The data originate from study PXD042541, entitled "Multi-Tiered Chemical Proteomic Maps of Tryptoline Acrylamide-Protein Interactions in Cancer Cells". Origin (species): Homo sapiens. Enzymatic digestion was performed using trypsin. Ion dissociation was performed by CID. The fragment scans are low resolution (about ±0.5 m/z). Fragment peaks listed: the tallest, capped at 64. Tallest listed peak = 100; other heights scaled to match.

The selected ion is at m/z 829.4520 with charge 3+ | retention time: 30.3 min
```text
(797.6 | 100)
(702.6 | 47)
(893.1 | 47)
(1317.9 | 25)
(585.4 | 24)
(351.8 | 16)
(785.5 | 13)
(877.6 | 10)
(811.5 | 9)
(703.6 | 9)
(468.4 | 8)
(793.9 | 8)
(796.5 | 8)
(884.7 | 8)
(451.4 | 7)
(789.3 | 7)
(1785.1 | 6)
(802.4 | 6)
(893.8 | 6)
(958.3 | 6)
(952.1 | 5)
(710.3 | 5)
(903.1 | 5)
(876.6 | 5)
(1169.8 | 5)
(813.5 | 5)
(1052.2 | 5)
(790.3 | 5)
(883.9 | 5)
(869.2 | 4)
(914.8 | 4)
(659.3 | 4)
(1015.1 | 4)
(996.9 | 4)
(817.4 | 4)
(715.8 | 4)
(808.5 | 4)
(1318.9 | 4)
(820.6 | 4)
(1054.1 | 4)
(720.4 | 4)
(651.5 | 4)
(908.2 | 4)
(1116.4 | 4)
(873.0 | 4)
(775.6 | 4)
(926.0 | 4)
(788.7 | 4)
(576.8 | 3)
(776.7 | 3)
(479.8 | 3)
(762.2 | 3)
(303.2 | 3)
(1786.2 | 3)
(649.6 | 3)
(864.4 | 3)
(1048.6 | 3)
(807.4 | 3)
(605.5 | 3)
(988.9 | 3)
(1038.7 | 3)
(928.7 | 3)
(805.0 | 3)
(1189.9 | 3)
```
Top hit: [TMTpro]-LGTNQENQQPNQQPPGK[TMTpro] (prob. 0.90)
Elemental formula: C93[13C]14H174N28[15N]4O35 | Precursor error: +6.9 ppm | Bonds covered: 5 of 16 | Protein: Kinesin-like protein KIF20A (KIF20A, O95235) | Location: 830-846 | Taxon: Homo sapiens
Annotated peaks: 451.4 -> y1; 605.5 -> y3; 702.6 -> y4; 351.8 -> y4++; 1169.8 -> y8; 585.4 -> y8++; 649.6 -> y9++; 1189.9 -> b8; 1317.9 -> b9; 1785.1 -> b13; 893.1 -> b13++; 813.5 -> y5-NH3; 703.6 -> y4 13C; 1318.9 -> b9 13C; 1786.2 -> b13 13C